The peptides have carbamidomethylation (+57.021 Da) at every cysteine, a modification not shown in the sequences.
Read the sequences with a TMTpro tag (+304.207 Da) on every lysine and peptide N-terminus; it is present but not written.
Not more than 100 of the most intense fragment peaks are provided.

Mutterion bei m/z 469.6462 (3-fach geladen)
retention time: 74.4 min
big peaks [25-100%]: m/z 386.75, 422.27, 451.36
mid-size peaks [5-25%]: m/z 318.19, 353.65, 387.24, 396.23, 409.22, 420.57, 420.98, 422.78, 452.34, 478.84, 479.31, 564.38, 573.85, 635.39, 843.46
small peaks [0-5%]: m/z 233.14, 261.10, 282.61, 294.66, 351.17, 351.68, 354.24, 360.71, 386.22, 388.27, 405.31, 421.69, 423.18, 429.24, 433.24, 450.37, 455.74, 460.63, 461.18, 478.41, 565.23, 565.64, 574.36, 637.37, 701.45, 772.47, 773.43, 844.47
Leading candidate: VSPIAALK
Match probability: 0.99
Not ruled out: none found
PTMs: only the fixed ones; Theoretical neutral mass: 1405.9154 Da; Mass error: +1.0 ppm; Matched intensity: 67%; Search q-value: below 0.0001; Protein's organism: Streptomyces formicae; Measured neutral mass: 1405.917 Da
Assignments: [(318.19, "y3++"), (351.17, "b4++"), (353.65, "y4++"), (386.75, "b5++"), (422.27, "b6++"), (451.36, "y1"), (452.34, "y1 M+1"), (478.84, "b7++"), (564.38, "y2"), (565.23, "y2 M+1"), (635.39, "y3"), (701.45, "b4"), (772.47, "b5"), (773.43, "b5 M+1"), (843.46, "b6"), (844.47, "b6 M+1")]

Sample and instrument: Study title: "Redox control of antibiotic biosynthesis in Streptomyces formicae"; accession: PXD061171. Organism(s): Streptomyces formicae. Proteins were proteolysed with trypsin. MS/MS on Orbitrap Eclipse, fragmentation by CID. The fragment scans are low resolution (about ±0.5 m/z).